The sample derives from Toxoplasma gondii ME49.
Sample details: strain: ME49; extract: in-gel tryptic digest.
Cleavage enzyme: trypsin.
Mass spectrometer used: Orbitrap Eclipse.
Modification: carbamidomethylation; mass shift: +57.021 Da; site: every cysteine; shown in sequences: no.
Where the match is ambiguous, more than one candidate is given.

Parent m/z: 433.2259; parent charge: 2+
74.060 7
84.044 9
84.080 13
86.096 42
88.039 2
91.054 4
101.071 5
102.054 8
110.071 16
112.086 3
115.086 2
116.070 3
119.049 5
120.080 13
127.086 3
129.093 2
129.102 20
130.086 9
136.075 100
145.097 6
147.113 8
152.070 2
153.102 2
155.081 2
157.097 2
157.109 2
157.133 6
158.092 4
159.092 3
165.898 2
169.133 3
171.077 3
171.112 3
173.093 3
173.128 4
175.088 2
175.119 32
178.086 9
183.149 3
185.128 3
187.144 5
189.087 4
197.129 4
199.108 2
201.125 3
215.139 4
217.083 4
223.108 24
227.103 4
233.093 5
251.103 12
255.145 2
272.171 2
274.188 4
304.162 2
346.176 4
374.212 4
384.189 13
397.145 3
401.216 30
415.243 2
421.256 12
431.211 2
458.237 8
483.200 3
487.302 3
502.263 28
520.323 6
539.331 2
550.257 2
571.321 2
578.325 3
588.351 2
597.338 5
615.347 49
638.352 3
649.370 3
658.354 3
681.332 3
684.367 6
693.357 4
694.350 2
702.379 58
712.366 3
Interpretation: YSLTPER
Probability correct: 0.99
Other possibilities: none
Mods: none; Molecular formula: C38H60N10O13; Calculated mass: 864.4341 Da; Intensity explained: 66%; Backbone bonds with an ion: 6 of 6; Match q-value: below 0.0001; Protein match: Transmembrane protein (TGME49_262060, S8F4K5); Location: 884-890; Organism: Toxoplasma gondii
Marked peaks: y1+ +R at 175.119 | y2+ +E at 304.162 | y3+ +P at 401.216 | y4+ +T at 502.263 | y5+ +L at 615.347 | y6+ +S at 702.379 | b2+ +YS at 251.103 | y1-H2O+ at 157.109 | y1-NH3+ at 158.092 | y3-NH3+ at 384.189 | y5-H2O+ at 597.338 | y6-H2O+ at 684.367 | b2-H2O+ at 233.093 | b3-H2O+ at 346.176 | a2+ at 223.108 | TP-CO internal at 171.112 | SL-CO internal at 173.128 | LT-CO internal at 187.144 | LT-H2O internal at 197.129 | TP internal at 199.108 | SL internal at 201.125 | LT internal at 215.139 | PE internal at 227.103 | imm T at 74.060 | imm E-H2O at 84.044 | imm L/I at 86.096 | imm E at 102.054 | imm R-NH3 at 112.086 | imm Y at 136.075